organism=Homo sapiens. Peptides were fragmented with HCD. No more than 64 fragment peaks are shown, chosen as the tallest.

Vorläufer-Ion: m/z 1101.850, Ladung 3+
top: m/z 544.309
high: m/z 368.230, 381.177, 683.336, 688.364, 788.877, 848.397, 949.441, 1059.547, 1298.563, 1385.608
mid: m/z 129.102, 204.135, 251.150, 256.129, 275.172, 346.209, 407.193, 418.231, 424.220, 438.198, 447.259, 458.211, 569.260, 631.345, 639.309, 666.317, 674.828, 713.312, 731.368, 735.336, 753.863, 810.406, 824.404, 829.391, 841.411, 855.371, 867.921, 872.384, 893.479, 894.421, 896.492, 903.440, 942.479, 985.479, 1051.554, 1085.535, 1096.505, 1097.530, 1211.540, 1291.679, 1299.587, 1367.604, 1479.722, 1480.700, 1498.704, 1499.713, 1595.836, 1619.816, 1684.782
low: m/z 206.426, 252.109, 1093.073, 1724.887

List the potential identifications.
TGPPADSSKPIGPDDAIDALSSDFTC(cam)GSPTAAGK (99%)

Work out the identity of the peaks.
129.102 -> y1-H2O, 204.135 -> y2, 256.129 -> b3, 275.172 -> y3, 346.209 -> y4, 381.177 -> int(PPAD), 424.220 -> b5, 447.259 -> y5, 544.309 -> y6, 631.345 -> y7, 688.364 -> y8, 713.312 -> b8, 753.863 -> b16 2+, 810.406 -> b17 2+, 841.411 -> b9, 848.397 -> y9, 867.921 -> b18 2+, 894.421 -> b19-H2O 2+, 903.440 -> b19 2+, 949.441 -> y10, 1051.554 -> b11, 1096.505 -> y11, 1211.540 -> y12, 1298.563 -> y13, 1299.587 -> b26-H2O 2+, 1367.604 -> y14-H2O, 1385.608 -> y14, 1480.700 -> y15-H2O, 1498.704 -> y15, 1499.713 -> y15 13C, 1619.816 -> b17

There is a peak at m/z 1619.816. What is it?
The signal at m/z 1619.816 corresponds to b17, namely the first 17 residues (TGPPADSSKPIGPDDAI), charge 1+.